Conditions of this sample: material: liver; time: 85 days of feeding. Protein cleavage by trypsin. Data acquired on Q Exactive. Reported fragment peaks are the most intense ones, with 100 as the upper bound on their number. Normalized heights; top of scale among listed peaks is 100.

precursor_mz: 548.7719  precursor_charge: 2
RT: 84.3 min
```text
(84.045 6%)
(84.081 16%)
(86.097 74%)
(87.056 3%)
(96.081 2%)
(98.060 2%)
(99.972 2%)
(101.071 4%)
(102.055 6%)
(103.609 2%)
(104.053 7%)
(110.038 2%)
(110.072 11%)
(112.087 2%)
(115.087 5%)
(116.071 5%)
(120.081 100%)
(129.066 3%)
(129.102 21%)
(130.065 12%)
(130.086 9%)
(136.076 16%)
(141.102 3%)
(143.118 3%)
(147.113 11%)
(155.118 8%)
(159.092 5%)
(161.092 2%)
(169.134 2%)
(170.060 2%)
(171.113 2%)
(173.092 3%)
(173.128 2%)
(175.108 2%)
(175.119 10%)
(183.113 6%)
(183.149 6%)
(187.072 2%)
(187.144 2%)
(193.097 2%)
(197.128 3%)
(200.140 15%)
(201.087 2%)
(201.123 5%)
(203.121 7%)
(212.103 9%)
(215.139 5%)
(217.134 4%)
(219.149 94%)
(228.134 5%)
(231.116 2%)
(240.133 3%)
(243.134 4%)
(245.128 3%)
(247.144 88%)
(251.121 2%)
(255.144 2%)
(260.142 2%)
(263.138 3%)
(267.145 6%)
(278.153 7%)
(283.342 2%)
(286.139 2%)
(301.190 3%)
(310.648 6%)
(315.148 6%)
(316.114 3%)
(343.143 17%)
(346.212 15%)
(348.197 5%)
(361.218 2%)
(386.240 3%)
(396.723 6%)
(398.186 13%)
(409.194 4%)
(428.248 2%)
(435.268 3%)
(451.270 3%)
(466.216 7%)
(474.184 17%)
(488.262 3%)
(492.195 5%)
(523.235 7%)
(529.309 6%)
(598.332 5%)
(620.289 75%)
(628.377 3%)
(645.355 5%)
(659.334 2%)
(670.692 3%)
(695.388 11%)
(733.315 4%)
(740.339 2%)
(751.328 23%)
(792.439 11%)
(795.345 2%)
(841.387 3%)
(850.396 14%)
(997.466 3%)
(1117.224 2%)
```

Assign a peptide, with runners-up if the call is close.
1. VFVMPGGMMK (confident)

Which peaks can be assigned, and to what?
84.081 (Imm-K-NH3), 104.053 (Imm-M), 120.081 (Imm-F), 129.102 (y1-H2O), 130.086 (y1-NH3), 147.113 (y1), 203.121 (int VM-CO), 212.103 (int PGG), 219.149 (a2), 231.116 (int VM), 247.144 (b2), 260.142 (y2-H2O), 278.153 (y2), 310.648 (y6^2), 343.143 (int MPGG), 346.212 (b3), 409.194 (y3), 466.216 (y4), 474.184 (int PGGMM), 523.235 (y5), 620.289 (y6), 751.328 (y7), 850.396 (y8), 997.466 (y9)

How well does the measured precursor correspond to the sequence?
That is an error of +1.2 ppm, since the calculated m/z is 548.7712.

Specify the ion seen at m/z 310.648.
m/z 310.648 is assigned as y6^2, that is, the last 6 residues (PGGMMK), charge 2+.